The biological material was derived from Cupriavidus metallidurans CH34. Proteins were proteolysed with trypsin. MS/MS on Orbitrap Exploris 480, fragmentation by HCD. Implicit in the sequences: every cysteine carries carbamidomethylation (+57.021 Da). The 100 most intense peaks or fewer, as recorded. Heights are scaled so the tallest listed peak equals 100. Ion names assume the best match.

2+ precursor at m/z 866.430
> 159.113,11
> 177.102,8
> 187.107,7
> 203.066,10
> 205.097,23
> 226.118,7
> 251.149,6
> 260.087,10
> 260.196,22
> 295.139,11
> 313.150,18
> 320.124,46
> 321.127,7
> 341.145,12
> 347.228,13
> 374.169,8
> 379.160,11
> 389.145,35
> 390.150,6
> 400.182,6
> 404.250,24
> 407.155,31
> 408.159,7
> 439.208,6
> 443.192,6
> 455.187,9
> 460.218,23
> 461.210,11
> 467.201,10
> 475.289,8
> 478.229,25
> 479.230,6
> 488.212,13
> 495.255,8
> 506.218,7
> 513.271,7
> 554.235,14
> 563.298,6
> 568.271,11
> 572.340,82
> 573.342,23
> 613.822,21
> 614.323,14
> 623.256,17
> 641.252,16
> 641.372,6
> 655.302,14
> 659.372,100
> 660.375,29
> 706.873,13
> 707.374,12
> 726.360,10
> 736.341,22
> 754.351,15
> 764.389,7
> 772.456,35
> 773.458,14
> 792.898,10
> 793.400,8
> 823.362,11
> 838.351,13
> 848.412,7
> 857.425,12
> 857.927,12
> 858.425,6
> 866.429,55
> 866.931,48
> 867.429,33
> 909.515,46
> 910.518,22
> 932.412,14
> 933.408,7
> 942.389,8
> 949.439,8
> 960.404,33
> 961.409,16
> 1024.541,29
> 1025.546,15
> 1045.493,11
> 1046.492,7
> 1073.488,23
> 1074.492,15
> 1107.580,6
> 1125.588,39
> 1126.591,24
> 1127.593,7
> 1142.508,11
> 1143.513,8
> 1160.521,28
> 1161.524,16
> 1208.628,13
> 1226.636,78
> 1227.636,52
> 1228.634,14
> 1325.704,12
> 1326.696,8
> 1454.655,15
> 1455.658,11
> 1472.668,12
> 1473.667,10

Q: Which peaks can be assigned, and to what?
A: y2 +IK 260.196, y3 +S 347.228, y4 +G 404.250, y5 +A 475.289, y6 +P 572.340, y7 +S 659.372, y8 +I 772.456, y9 +H 909.515, y10 +D 1024.541, y11 +T 1125.588, y11++ 563.298, y12 +T 1226.636, y12++ 613.822, y13 +V 1325.704, y14++ +S 706.873, y15++ +D 764.389, y16++ +G 792.898, b2 +FG 205.097, b3 +D 320.124, b4 +S 407.155, b9 960.404, b10 +I 1073.488, b11 +S 1160.521, b15 1472.668, y11-H2O 1107.580, y12-H2O 1208.628, b4-H2O 389.145, b5-H2O 488.212, b9-H2O 942.389, b11-H2O 1142.508, b15-H2O 1454.655, a2 177.102, a4 379.160, a9 932.412, a10 1045.493, p-H2O++ 857.425, p++ 866.429, internal-SV-CO 159.113, internal-SV 187.107, internal-DS 203.066, internal-PAG 226.118, internal-HI 251.149, internal-GDS 260.087, internal-SPAG 313.150, internal-TTDH 455.187, b3 isotope 321.127, b4-H2O isotope 390.150, b4 isotope 408.159, y6 isotope 573.342, y12++ isotope 614.323, y7 isotope 660.375, y14++ isotope 707.374, y8 isotope 773.458, y16++ isotope 793.400, p-H2O++ isotope 857.927, p-H2O++ 2nd isotope 858.425, p++ isotope 866.931, p++ 2nd isotope 867.429, y9 isotope 910.518, a9 isotope 933.408, b9 isotope 961.409, y10 isotope 1025.546, a10 isotope 1046.492, b10 isotope 1074.492, y11 isotope 1126.591, y11 2nd isotope 1127.593, b11-H2O isotope 1143.513, b11 isotope 1161.524, y12 isotope 1227.636, y12 2nd isotope 1228.634, y13 isotope 1326.696, b15-H2O isotope 1455.658, b15 isotope 1473.667

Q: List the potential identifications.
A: FGDSVTTDHISPAGSIK
Probability correct: 99%
Could also be: n/a

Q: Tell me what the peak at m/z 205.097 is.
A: Ion: b2. m/z: 205.097. Corresponds to the first 2 residues (FG), charge 1+.

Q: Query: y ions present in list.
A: y2, y3, y4, y5, y6, y7, y8, y9, y10, y11, y12, y13, y14, y15 and y16.